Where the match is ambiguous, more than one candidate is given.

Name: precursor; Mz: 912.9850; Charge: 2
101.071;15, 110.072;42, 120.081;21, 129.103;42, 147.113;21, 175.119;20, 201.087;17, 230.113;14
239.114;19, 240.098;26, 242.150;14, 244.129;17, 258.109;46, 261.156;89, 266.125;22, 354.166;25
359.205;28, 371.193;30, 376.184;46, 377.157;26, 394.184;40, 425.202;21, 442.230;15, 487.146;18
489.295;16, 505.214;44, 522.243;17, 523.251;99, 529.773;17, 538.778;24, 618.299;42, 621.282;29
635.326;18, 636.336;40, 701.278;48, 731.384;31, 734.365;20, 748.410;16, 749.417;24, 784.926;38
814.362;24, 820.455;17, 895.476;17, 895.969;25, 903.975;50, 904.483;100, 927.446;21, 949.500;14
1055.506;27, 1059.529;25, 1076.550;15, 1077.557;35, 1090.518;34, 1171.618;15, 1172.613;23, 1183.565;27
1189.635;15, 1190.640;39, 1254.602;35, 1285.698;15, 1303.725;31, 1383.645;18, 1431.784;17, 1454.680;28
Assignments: 147.113 y1 +K, 261.156 y2 +N, 376.184 y3 +D, 523.251 y4 +F, 636.336 y5 +I, 749.417 y6 +L, 820.455 y7 +A, 949.500 y8 +E, 1077.557 y9 +Q, 1190.640 y10 +I, 1303.725 y11 +L, 1431.784 y12 +Q, 784.926 y13++ +H, 394.184 b3 +QQH, 522.243 b4 +Q, 635.326 b5 +L, 748.410 b6 +I, 1076.550 b9 +QEA, 538.778 b9++, 1189.635 b10 +L, 129.103 y1-H2O, 244.129 y2-NH3, 239.114 b2-H2O, 240.098 b2-NH3, 377.157 b3-NH3, 505.214 b4-NH3, 618.299 b5-NH3, 731.384 b6-NH3, 1059.529 b9-NH3, 529.773 b9-H2O++, 1171.618 b10-H2O, 1172.613 b10-NH3, 1285.698 b11-NH3, 101.071 a1, 903.975 parent-H2O++, 201.087 internal EA, 230.113 internal QE-CO, 242.150 internal QL, 258.109 internal QE, 266.125 internal QH, 371.193 internal IQE, 442.230 internal IQEA, 110.072 H immonium, 120.081 F immonium, 904.483 parent-H2O++ isotope
Proposed sequence: QQHQLIQEALIFDNK
Estimated confidence: 99%
Mods: none | Formula: C81H129N23O25 | Theoretical neutral mass: 1823.9530 Da | Explained intensity: 74% | Backbone bonds with an ion: 13 of 14 | Taxon: Homo sapiens | Measured neutral mass: 1823.955 Da

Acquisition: The sample originates from Homo sapiens. Experimental condition: material: kidney tissue; method: LC-MS/MS, Q Exactive HF. Fragmentation = HCD.